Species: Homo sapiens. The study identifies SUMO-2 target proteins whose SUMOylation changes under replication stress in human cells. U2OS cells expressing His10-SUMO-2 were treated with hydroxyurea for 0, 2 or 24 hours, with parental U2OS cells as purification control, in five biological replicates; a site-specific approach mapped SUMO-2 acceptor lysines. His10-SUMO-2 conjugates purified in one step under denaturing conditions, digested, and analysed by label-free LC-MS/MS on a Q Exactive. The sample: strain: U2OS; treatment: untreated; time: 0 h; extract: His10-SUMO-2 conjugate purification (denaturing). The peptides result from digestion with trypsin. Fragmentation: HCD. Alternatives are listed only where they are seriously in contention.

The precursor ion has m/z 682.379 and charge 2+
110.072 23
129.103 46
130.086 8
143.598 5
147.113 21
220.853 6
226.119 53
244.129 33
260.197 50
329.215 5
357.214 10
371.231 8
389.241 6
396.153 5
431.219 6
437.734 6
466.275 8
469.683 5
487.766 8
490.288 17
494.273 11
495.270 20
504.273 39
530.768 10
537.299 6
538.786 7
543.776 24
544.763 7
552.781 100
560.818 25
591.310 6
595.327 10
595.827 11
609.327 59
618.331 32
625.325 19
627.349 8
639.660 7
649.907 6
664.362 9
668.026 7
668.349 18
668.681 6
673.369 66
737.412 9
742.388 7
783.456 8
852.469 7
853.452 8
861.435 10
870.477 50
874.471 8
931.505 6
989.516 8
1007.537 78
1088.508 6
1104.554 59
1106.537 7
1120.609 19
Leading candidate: GSVLHSRHTELK
Posterior probability: 0.99
Modified residues: none | Chemical formula: C58H98N20O18 | Share of listed intensity explained: 79% | From protein: Alpha-2-macroglobulin receptor-associated protein (LRPAP1, P30533) | Location: 214-225 | Organism: Homo sapiens | Residues the ladder does not order: G1-V3
Ion assignments: y1 = 147.113, y2 = 260.197, y3 = 389.241, y4 = 490.288, y5 = 627.349, y6 = 783.456, y7 = 870.477, y8 = 1007.537, y8^2 = 504.273, y9 = 1120.609, y9^2 = 560.818, b3 = 244.129, b4 = 357.214, b5 = 494.273, b7 = 737.412, b8 = 874.471, b8^2 = 437.734, b10 = 1104.554, b10^2 = 552.781, b11^2 = 609.327, y1-H2O = 129.103, y1-NH3 = 130.086, y3-H2O = 371.231, y7-H2O = 852.469, y7-NH3 = 853.452, y8-H2O = 989.516, y8-H2O^2 = 495.270, b3-H2O = 226.119, b10-H2O^2 = 543.776, a5 = 466.275, precursor-H2O^2 = 673.369, imm H = 110.072